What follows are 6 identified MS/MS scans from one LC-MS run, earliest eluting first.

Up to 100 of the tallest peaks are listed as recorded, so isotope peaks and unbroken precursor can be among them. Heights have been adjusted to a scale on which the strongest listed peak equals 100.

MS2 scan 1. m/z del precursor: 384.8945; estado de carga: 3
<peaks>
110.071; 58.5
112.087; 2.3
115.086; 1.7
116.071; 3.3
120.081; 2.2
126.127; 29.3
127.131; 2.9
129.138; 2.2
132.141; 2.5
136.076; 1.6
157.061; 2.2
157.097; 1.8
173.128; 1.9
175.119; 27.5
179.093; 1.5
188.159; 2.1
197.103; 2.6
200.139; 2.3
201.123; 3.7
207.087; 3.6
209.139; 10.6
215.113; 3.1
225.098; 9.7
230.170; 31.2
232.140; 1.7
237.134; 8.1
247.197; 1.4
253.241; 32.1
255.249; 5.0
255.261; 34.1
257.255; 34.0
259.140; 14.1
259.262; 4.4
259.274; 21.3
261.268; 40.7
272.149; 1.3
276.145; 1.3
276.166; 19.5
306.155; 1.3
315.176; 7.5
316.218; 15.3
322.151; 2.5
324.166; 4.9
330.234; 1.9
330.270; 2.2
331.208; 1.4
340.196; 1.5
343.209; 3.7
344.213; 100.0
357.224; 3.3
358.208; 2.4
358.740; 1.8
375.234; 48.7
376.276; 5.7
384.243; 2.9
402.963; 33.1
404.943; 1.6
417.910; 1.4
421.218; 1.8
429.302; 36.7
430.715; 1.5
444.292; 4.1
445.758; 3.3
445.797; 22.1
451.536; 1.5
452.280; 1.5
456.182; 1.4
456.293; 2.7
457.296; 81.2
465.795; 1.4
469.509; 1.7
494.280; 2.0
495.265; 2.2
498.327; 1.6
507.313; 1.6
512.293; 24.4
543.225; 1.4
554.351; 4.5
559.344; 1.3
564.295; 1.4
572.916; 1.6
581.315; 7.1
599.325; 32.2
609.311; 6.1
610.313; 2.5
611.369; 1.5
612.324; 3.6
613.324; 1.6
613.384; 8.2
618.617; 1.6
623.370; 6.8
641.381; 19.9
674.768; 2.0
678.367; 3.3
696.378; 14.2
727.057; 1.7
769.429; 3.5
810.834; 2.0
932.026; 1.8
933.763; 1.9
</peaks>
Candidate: [+229.1629]-NLPSHVTR
Assignment confidence: secure
PTMs: a TMT 6/10/11-plex tag on the N-terminus
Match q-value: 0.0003
Protein match: Insulin-like growth factor 2 mRNA-binding protein 1 (MGAL_10B074132, A0A8B6DGX5)
Location: 107-114
Observed mass: 1151.662 Da
Peak annotations:
110.071  H immonium
112.087  R-NH3 immonium
126.127  tag reporter
127.131  tag reporter
129.138  tag reporter
173.128  int VT-CO
175.119  y1
197.103  int SH-CO
201.123  int VT
207.087  int SH-H2O
209.139  int HV-CO
225.098  int SH
230.170  cleaved tag
237.134  int HV
259.140  y2-NH3
276.166  y2
306.155  int SHV-H2O
316.218  a1
322.151  int PSH
324.166  int SHV
344.213  b1
357.224  y3-H2O
358.208  y3-NH3
375.234  y3
421.218  int PSHV
429.302  a2
457.296  b2
494.280  y4-H2O
495.265  y4-NH3
512.293  y4
554.351  b3
581.315  y5-H2O
599.325  y5
613.384  a4
623.370  b4-H2O
641.381  b4
678.367  y6-H2O
696.378  y6

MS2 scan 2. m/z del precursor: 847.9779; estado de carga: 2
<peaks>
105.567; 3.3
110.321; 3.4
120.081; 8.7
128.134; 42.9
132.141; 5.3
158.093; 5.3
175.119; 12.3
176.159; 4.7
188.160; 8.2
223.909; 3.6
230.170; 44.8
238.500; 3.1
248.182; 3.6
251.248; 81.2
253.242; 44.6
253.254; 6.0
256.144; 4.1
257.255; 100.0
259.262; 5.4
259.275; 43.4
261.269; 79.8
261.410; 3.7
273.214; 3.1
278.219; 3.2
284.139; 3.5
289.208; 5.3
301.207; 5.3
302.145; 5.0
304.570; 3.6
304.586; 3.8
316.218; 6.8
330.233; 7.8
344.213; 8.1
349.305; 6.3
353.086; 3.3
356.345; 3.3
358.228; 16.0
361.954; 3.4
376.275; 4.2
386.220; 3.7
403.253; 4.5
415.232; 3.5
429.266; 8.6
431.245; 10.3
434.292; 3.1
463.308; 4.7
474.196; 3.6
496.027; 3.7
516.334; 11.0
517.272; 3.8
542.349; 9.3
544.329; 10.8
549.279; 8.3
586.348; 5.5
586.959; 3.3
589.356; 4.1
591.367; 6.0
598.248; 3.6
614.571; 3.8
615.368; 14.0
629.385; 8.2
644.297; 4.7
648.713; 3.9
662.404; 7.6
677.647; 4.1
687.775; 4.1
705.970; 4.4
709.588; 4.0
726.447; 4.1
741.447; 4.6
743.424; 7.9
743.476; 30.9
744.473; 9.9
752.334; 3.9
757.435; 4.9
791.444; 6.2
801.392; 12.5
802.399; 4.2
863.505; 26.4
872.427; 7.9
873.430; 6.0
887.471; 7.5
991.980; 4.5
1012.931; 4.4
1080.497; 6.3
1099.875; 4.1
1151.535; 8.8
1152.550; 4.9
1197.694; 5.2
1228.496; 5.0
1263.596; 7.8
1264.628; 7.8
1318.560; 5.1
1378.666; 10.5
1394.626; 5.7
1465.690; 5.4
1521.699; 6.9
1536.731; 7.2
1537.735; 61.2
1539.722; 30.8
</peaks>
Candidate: [+229.1629]-QALSQFEAQSK[+229.1629]
Assignment confidence: probable
PTMs: a TMT 6/10/11-plex tag on the N-terminus and a TMT 6/10/11-plex tag on K11
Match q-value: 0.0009
Protein match: Cleavage and polyadenylation specificity factor subunit 6 (MGAL_10B010384, A0A8B6GKI2)
Location: 127-137
Observed mass: 1693.941 Da
Peak annotations:
120.081  F immonium
128.134  tag reporter
230.170  cleaved tag
330.233  a1
358.228  b1
376.275  y1
429.266  b2
463.308  y2
542.349  b3
591.367  y3
629.385  b4
662.404  y4
757.435  b5
791.444  y5

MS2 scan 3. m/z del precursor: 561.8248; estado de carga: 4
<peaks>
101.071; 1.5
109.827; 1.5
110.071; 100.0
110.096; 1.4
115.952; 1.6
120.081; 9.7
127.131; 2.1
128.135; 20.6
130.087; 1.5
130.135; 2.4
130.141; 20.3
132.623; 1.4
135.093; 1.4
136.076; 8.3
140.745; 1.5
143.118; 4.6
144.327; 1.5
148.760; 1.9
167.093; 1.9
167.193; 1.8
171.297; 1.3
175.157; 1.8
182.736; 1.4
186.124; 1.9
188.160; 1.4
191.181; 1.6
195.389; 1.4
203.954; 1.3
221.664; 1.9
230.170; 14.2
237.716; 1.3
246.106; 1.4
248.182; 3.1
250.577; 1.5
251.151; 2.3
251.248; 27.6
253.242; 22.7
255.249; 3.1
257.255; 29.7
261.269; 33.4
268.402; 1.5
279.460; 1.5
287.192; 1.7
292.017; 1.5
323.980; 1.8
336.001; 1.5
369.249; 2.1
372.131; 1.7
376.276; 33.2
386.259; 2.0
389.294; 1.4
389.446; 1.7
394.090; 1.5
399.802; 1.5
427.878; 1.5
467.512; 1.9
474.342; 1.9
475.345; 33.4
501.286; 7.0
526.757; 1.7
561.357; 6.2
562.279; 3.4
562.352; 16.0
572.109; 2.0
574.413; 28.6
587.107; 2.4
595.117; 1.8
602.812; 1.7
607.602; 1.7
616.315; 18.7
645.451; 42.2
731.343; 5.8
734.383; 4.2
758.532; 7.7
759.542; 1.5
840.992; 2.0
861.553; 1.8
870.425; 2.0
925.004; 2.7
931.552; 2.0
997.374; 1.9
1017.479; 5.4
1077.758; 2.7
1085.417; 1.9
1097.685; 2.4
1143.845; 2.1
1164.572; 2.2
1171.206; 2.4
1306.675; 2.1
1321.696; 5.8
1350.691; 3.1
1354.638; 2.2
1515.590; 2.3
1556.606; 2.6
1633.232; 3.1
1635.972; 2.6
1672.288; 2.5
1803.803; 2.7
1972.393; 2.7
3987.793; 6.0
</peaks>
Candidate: [+229.1629]-GVDDDRFITTHLAVVK[+229.1629]
Assignment confidence: secure
PTMs: a TMT 6/10/11-plex tag on the N-terminus and a TMT 6/10/11-plex tag on K16
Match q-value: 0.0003
Protein match: DED domain-containing protein (MGAL_10B076022, A0A8B6HHA3)
Location: 507-522
Observed mass: 2243.270 Da
Peak annotations:
110.071  H immonium
120.081  F immonium
127.131  tag reporter
128.135  tag reporter
130.135  tag reporter
130.141  tag reporter
230.170  cleaved tag
251.151  int HL
287.192  b1
376.276  y1
386.259  b2
475.345  y2
501.286  b3
574.413  y3
616.315  b4
645.451  y4
731.343  b5
758.532  y5
759.542  y5 isotope
870.425  b6-NH3
1017.479  b7-NH3
1097.685  y8

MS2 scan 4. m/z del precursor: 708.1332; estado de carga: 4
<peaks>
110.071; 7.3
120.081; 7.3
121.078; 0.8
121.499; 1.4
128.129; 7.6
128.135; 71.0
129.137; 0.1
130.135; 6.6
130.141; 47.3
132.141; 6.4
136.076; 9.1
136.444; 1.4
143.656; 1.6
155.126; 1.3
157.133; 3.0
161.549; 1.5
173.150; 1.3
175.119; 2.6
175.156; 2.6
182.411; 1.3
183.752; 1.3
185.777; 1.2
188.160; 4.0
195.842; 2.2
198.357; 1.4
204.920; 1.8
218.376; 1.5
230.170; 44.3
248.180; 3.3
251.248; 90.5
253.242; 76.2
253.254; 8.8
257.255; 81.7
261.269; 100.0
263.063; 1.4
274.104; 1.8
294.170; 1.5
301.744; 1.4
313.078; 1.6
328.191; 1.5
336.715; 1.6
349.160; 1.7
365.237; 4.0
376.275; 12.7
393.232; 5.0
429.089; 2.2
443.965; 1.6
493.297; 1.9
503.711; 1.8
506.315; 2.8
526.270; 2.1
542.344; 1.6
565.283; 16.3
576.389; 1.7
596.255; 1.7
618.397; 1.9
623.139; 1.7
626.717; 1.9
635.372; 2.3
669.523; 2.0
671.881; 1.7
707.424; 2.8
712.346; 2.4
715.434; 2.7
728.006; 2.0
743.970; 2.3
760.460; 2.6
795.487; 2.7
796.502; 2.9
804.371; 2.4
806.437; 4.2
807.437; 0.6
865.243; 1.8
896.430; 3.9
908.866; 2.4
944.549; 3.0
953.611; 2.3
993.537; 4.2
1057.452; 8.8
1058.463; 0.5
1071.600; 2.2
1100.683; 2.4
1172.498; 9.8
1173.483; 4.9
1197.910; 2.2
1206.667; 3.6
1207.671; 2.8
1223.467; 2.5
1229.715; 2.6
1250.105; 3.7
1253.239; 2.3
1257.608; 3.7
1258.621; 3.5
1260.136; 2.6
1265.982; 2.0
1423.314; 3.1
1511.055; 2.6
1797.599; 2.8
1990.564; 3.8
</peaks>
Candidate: [+229.1629]-YGDFTEDDAK[+229.1629]EFGYK[+229.1629]K[+229.1629]
Assignment confidence: probable
PTMs: a TMT 6/10/11-plex tag on the N-terminus, a TMT 6/10/11-plex tag on K10, a TMT 6/10/11-plex tag on K15 and a TMT 6/10/11-plex tag on K16
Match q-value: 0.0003
Protein match: Staphylococcal nuclease domain-containing protein 1 (MGAL_10B092222A, A0A8B6CGD1)
Location: 940-955
Observed mass: 2828.504 Da
Peak annotations:
120.081  F immonium
128.129  tag reporter
128.135  tag reporter
129.137  tag reporter
130.135  tag reporter
130.141  tag reporter
136.076  Y immonium
230.170  cleaved tag
365.237  a1
376.275  y1
393.232  b1
542.344  y5-NH3 2+
565.283  b3
712.346  b4
944.549  y10 2+
953.611  y4
1057.452  b7
1058.463  b7 isotope
1100.683  y5
1172.498  b8
1229.715  y6

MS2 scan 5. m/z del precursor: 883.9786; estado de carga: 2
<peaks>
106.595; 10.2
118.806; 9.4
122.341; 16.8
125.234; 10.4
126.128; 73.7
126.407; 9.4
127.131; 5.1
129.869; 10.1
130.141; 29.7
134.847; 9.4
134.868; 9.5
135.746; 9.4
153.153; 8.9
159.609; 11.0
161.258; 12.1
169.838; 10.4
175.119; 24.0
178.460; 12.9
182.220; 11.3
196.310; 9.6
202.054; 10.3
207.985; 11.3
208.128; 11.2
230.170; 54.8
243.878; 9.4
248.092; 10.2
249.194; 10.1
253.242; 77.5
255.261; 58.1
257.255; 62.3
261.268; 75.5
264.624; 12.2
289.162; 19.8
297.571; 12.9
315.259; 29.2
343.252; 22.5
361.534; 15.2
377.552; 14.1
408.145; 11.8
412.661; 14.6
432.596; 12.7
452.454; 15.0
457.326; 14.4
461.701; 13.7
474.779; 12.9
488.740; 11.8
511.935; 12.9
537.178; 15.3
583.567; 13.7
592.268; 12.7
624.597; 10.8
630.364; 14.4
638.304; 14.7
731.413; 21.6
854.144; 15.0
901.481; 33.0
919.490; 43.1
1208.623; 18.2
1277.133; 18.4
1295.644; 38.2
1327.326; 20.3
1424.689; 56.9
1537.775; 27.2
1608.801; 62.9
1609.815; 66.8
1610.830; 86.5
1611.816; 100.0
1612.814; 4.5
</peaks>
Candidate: [+229.1629]-LESATSTIFGLENR
Assignment confidence: secure
PTMs: a TMT 6/10/11-plex tag on the N-terminus
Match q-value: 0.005
Protein match: LTD domain-containing protein (MGAL_10B025541, A0A8B6BUK4)
Location: 426-439
Observed mass: 1765.943 Da
Peak annotations:
126.128  tag reporter
127.131  tag reporter
130.141  tag reporter
175.119  y1
230.170  cleaved tag
289.162  y2
315.259  a1
343.252  b1
630.364  b4
731.413  b5
901.481  b7-H2O
919.490  b7
1208.623  y11
1295.644  y12
1424.689  y13

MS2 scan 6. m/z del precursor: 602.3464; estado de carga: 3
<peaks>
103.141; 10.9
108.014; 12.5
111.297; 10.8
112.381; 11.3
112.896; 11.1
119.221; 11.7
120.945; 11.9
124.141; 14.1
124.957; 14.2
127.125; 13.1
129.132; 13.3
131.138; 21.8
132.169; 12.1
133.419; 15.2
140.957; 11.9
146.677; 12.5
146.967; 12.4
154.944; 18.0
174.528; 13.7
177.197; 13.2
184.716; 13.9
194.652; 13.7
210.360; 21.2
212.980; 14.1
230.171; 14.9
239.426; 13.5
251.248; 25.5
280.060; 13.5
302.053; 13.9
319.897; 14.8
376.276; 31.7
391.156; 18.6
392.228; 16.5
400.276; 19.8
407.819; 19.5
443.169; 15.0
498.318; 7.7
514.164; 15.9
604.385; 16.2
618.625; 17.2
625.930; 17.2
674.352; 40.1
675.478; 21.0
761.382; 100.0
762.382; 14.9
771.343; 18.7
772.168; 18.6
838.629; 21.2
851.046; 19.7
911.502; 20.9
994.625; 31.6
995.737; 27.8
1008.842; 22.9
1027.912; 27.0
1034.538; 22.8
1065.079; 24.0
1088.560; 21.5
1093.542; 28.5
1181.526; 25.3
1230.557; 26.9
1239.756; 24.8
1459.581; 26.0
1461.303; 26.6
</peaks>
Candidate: [+229.1629]-GIC[+57.0215]NSVLDILDK[+229.1629]
Assignment confidence: secure
PTMs: a TMT 6/10/11-plex tag on the N-terminus, carbamidomethylation on C3 and a TMT 6/10/11-plex tag on K12
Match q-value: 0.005
Protein match: 14-3-3 protein epsilon (MGAL_10B038779, A0A8B6GKK5)
Location: 249-260
Observed mass: 1804.017 Da
Peak annotations:
127.125  tag reporter
129.132  tag reporter
131.138  tag reporter
230.171  cleaved tag
376.276  y1
400.276  b2
604.385  y3
674.352  b4
761.382  b5
762.382  b5 isotope
1088.560  b8

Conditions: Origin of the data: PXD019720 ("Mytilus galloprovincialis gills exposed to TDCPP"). Organism of origin: Mytilus galloprovincialis. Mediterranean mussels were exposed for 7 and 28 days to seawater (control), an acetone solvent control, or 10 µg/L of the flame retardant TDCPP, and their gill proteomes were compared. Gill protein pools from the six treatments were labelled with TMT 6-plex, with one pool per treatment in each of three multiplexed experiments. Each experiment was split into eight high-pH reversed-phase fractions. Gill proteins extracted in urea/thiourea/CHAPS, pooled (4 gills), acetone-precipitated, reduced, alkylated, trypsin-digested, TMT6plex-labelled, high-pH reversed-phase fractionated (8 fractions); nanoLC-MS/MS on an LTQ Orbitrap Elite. The sample: run type: fraction series; material: gills; mixed conditions: control, solvent control (acetone) and TDCPP 10 µg/L at 7 and 28 days; extract: high pH reversed-phase peptide fraction; fraction: fraction 5. The enzyme used for digestion was trypsin. The instrument was LTQ Orbitrap Elite.